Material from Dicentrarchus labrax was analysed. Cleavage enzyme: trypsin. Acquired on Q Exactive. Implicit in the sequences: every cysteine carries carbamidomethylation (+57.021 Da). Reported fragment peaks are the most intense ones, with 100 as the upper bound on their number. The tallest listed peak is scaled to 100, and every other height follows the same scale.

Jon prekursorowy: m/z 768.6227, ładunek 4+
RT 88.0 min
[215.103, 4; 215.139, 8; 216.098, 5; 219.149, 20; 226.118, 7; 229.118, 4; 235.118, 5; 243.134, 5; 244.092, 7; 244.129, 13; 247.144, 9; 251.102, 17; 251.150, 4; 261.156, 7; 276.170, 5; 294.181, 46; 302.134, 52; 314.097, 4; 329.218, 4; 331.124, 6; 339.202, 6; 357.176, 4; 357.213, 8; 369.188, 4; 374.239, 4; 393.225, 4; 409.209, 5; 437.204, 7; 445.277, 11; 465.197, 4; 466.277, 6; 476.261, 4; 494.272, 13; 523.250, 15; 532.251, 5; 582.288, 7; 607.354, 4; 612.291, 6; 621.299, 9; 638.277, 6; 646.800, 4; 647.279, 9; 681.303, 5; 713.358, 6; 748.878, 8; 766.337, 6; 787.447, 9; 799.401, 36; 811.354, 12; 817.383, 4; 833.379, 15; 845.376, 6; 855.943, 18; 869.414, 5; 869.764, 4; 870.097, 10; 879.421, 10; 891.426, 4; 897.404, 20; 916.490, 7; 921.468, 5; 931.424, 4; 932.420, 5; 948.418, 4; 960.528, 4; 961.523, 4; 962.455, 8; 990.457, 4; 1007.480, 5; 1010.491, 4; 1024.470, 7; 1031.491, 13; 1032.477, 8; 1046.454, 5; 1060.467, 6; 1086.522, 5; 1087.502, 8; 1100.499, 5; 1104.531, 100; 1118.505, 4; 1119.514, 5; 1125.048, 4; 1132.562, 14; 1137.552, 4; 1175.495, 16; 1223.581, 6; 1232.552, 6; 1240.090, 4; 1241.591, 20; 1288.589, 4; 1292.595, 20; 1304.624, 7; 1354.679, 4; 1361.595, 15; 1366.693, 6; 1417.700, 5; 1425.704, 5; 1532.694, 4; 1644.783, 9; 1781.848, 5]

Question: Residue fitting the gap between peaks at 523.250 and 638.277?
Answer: Peak-to-peak difference 115.027; matches aspartate (D), residue mass 115.027.

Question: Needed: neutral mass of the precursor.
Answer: The calculation (m/z − 1.00728) × 4 returns 3070.462 Da.

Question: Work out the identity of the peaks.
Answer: 294.181 y(2), 409.209 y(3), 523.250 y(4), 638.277 y(5), 766.337 y(6), 879.421 y(7), 1007.480 y(8), 1104.531 y(9), 1241.591 y(10), 621.299 y(10)++, 1354.679 y(11), 1425.704 y(12), 713.358 y(12)++, 748.878 y(13)++, 799.401 y(14)++, 855.943 y(15)++, 869.764 y(23)+++, 962.455 y(25)+++, 302.134 b(3), 465.197 b(4), 833.379 b(7), 1118.505 b(10), 1232.552 b(11), 1361.595 b(12), 681.303 b(12)++, 276.170 y(2)-H2O, 990.457 y(8)-NH3, 1086.522 y(9)-H2O, 1087.502 y(9)-NH3, 1223.581 y(10)-H2O, 612.291 y(10)-H2O++, 1100.499 b(10)-H2O, 437.204 a(4), 215.103 VD internal, 215.139 IT internal, 216.098 NE-CO internal, 226.118 PQ internal, 235.118 HP internal, 243.134 EI internal, 244.092 NE internal, 244.129 TAA internal, 251.150 IH internal, 331.124 SNE internal, 339.202 PQL internal, 357.176 NEI internal, 357.213 ITAA internal, 369.188 PRD internal, 393.225 AAIH internal, 476.261 IHPQ internal, 532.251 DYPR internal, 582.288 PQLQD internal, 870.097 y(23)+++ M+1, 1119.514 b(10) M+1

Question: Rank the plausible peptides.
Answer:
1) SVDYPRDPTSNEITAAIHPQLQDNDFK 0.99